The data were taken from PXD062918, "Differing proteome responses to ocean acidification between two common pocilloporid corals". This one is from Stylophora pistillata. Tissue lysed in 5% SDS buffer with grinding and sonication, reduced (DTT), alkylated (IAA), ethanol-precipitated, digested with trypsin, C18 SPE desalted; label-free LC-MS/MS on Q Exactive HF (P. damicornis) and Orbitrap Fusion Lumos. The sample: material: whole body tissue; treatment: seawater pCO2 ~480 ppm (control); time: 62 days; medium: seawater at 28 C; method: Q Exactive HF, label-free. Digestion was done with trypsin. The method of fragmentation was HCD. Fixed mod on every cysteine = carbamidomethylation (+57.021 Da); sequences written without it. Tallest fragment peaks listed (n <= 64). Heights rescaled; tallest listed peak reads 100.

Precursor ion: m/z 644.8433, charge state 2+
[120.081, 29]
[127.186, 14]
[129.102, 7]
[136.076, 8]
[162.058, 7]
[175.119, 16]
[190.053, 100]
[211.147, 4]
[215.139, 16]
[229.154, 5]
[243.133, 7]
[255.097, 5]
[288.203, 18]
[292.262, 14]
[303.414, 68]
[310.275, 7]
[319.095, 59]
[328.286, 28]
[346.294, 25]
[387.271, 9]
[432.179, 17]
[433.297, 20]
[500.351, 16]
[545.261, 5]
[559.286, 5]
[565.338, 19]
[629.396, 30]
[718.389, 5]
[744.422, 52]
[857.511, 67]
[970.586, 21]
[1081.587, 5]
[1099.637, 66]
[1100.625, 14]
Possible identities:
- [+42.0106]-M[+15.9949]ELLDELVLR (firm, 99%)
PTMs: acetylation on the N-terminus and oxidation on M1; Elemental formula: C56H97N13O19S; Matched intensity: 65%; Cleavages seen: 9 of 9; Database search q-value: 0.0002; Source protein: F-box domain-containing protein (AWC38_SpisGene4554, A0A2B4SNZ5); Location: 2-11
Peak assignments:
* 162.058 = a1
* 175.119 = y1
* 190.053 = b1
* 215.139 = int. EL-CO
* 243.133 = int. EL
* 255.097 = b2-CH4SO
* 288.203 = y2
* 319.095 = b2
* 387.271 = y3
* 432.179 = b3
* 500.351 = y4
* 545.261 = b4
* 629.396 = y5
* 744.422 = y6
* 857.511 = y7
* 970.586 = y8
* 1099.637 = y9